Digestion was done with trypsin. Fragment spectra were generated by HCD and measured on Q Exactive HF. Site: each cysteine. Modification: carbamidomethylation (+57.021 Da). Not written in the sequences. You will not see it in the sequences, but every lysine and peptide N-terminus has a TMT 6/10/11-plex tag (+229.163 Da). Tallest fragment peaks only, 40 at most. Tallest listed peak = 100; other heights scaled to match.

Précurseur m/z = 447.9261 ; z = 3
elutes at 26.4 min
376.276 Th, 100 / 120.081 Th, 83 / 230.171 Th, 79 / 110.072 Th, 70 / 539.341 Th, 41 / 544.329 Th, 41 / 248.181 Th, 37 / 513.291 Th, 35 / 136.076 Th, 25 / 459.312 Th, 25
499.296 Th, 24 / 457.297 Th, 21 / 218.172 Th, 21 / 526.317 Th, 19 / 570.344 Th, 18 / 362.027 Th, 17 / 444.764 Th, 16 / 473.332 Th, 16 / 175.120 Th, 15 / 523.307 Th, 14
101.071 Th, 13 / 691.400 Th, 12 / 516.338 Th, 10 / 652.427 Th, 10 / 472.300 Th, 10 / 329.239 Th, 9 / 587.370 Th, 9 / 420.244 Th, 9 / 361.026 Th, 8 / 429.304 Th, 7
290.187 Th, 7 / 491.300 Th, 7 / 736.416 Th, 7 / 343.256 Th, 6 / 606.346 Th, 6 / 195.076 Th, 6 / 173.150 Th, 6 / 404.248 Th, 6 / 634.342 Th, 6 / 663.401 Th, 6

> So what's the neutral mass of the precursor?
Neutral mass: 1340.756 Da; formula: (m/z − 1.00728) × 3.

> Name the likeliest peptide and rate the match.
VQSFQM[Oxidation]K - 99%

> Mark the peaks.
101.071 [immonium Q], 120.081 [immonium F], 230.171 [intact tag], 329.239 [b1], 376.276 [y1], 429.304 [a2], 457.297 [b2], 459.312 [y2-CH4SO], 516.338 [a3], 523.307 [y2], 526.317 [b3-H2O], 544.329 [b3], 587.370 [y3-CH4SO], 634.342 [y3-NH3], 663.401 [a4], 691.400 [b4]

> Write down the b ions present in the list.
b1, b2, b3 and b4.